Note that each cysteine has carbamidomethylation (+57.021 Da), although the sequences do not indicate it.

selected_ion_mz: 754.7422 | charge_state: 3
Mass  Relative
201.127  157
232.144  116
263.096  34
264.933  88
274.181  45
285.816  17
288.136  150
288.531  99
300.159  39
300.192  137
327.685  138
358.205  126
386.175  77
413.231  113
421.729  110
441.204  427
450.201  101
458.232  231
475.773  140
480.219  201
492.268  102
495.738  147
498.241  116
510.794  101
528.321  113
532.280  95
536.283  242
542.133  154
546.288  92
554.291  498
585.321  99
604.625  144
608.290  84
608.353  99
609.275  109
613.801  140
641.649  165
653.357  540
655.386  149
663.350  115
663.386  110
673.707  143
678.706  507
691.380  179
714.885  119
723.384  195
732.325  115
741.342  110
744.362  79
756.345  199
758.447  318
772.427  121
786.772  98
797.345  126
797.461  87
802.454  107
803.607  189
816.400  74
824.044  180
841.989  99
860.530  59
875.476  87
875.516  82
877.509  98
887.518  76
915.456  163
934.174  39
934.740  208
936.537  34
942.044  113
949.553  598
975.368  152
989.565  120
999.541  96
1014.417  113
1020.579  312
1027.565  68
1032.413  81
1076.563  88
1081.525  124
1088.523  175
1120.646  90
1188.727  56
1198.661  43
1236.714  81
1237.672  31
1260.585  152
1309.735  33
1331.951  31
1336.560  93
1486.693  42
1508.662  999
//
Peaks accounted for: y(3) = 358.205, y(5) = 608.353, y(6) = 723.384, y(8) = 949.553, y(9) = 1020.579, y(9)^2 = 510.794, y(12)^2 = 691.380, y(14)^2 = 797.461, y(19)^3 = 678.706, a(2) = 201.127
Plausible peptides:
1. DIPGQASLVFDVALLDLHNPK (90%)
PTMs: none
Molecular formula: C103H164N26O31
Calculated monoisotopic mass: 2261.2056 Da
Precursor error: -0.4 ppm
Explained intensity: 17%
Order taken from the database: D1-I2, P3-S7, L8-V9, F10-V12, L17-H18, N19-K21

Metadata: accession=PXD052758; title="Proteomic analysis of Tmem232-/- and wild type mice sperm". The material is from Mus musculus. Recorded for this sample: material: sperm from caudal epididymis; time: 8 weeks old; multiplexed genotypes: Tmem232 knockout and wild type. The peptides result from digestion with trypsin. Tandem mass spectra were obtained on timsTOF Pro. Fragment peaks have been charge-reduced to 1+ wherever their charge could be determined.